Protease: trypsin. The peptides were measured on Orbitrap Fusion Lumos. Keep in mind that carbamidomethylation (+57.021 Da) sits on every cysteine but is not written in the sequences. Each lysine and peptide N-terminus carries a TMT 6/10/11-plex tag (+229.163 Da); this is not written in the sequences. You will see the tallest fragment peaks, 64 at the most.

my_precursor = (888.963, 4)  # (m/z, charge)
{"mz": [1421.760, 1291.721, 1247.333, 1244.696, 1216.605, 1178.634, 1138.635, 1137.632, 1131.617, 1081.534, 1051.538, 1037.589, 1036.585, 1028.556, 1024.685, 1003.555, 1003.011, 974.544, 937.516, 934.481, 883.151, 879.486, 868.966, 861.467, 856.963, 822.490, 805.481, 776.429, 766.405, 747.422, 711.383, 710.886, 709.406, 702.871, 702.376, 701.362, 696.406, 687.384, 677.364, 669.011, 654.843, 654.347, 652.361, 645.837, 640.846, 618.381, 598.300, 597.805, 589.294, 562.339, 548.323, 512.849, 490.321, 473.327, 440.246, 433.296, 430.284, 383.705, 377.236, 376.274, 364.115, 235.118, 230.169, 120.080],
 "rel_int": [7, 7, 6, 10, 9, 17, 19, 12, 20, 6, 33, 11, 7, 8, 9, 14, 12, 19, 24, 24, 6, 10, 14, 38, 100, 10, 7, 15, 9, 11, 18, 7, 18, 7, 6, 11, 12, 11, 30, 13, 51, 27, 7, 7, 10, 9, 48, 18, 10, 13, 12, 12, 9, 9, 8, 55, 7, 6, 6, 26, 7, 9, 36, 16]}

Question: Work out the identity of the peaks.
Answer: imm(F) = 120.080 | tag ion = 230.169 | y_1 = 376.274 | b_1 = 377.236 | y_2 = 433.296 | b_2 = 490.321 | b_3 = 618.381 | y_13³⁺ = 669.011 | y_8²⁺ = 696.406 | y_14³⁺ = 701.362 | b_4 = 747.422 | y_5 = 805.481 | b_5 = 861.467 | y_11²⁺ = 868.966 | y_12²⁺ = 934.481 | b_6 = 974.544 | y_13²⁺ = 1003.011 | y_14²⁺ = 1051.538 | b_8 = 1178.634 | y_17²⁺ = 1216.605 | b_9 = 1291.721

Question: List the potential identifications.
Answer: FIQENIFGICPHMTEDNKDLMQGK
Match probability: 99%

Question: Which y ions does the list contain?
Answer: y1, y2, y5, y8, y11, y12, y13, y14 and y17.